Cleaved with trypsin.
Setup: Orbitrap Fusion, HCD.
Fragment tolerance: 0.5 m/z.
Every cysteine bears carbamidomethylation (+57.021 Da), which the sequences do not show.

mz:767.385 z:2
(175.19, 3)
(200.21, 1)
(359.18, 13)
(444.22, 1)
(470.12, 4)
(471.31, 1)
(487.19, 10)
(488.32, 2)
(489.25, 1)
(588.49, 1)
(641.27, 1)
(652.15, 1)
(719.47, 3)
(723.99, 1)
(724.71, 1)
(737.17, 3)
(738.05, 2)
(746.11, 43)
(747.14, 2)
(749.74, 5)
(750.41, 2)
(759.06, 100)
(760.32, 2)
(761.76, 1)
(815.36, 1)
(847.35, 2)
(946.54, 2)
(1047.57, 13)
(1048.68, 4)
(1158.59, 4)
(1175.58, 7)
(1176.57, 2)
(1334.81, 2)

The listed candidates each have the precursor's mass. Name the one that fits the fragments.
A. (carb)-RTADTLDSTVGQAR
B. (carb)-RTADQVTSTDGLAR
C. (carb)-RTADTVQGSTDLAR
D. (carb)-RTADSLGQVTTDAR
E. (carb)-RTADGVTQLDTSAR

Choose C, (carb)-RTADTVQGSTDLAR.

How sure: probable, 85%
Peak labels: 175.19 is y1 +R, 359.18 is y3 +LA, 719.47 is y7, 1047.57 is y10 +TVQ, 200.21 is b1 +(carb)-R, 487.19 is b4 +TAD, 1175.58 is b11, 470.12 is b4-NH3, 1158.59 is b11-NH3, 471.31 is b4-NH3 M+1, 488.32 is b4 M+1, 1048.68 is y10 M+1, 1176.57 is b11 M+1